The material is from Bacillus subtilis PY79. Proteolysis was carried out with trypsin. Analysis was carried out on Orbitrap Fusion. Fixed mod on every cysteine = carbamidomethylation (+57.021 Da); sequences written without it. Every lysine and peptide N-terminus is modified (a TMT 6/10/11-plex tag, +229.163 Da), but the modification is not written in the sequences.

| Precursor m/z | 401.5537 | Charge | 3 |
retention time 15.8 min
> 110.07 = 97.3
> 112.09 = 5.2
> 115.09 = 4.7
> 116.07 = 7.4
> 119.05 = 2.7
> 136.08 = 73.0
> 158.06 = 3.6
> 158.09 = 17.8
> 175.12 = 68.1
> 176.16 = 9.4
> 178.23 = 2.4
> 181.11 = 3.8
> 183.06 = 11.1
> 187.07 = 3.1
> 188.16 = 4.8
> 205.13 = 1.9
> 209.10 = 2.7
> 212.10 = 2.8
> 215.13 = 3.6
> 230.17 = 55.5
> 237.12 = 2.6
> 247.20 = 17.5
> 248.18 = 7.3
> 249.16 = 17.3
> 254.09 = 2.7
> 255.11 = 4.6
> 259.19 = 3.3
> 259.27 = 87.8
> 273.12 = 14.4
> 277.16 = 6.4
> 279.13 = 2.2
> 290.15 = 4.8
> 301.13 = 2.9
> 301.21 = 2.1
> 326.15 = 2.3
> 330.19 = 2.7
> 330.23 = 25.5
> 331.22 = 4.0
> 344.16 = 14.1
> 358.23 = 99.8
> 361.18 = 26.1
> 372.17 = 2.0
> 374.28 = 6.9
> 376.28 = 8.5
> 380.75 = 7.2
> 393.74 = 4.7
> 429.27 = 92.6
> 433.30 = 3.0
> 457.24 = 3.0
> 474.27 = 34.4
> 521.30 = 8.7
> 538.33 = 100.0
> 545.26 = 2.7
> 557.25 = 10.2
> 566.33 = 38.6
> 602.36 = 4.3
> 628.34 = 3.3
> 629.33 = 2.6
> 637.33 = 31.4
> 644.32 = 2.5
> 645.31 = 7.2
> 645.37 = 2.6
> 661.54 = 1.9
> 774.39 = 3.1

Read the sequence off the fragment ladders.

Taking the precursor at m/z 401.5537 with its charge of 3+, we get a neutral mass of 1201.639 Da.

The y series goes from the C-terminus, and its starting value is water plus a proton (19.018):
y1 175.12: +156.10 = R
y2 290.15: +115.03 = D
y3 361.18: +71.03 = A
y4 474.27: +113.09 = L/I
y5 637.33: +163.06 = Y
y6 774.39: +137.06 = H
What remains between the final y ion and the whole peptide (MH+)? 428.26 = a gap consistent with A + Q, after taking off the terminal +229.16

b series (read from the N-terminus; start 1.007, a proton):
b1 358.23: +357.22 = Q with the terminal +229.16
b2 429.27: +71.04 = A
b3 566.33: +137.06 = H

The matching sequence is QAHYIADR, which has a calculated mass of 1201.641 Da. The steps do not tell L from I, so the letters chosen there are not shown by the ladders.

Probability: 99%
Assigned peaks: 110.07 -> imm H | 112.09 -> imm R-NH3 | 136.08 -> imm Y | 158.09 -> y1-NH3 | 175.12 -> y1 | 181.11 -> internal AH-CO | 187.07 -> internal AD | 209.10 -> internal AH | 230.17 -> whole tag | 249.16 -> internal YI-CO | 273.12 -> y2-NH3 | 277.16 -> internal YI | 290.15 -> y2 | 301.13 -> internal HY | 330.23 -> a1 | 344.16 -> y3-NH3 | 358.23 -> b1 | 361.18 -> y3 | 372.17 -> internal AHY | 429.27 -> b2 | 457.24 -> y4-NH3 | 474.27 -> y4 | 538.33 -> a3 | 566.33 -> b3 | 637.33 -> y5 | 774.39 -> y6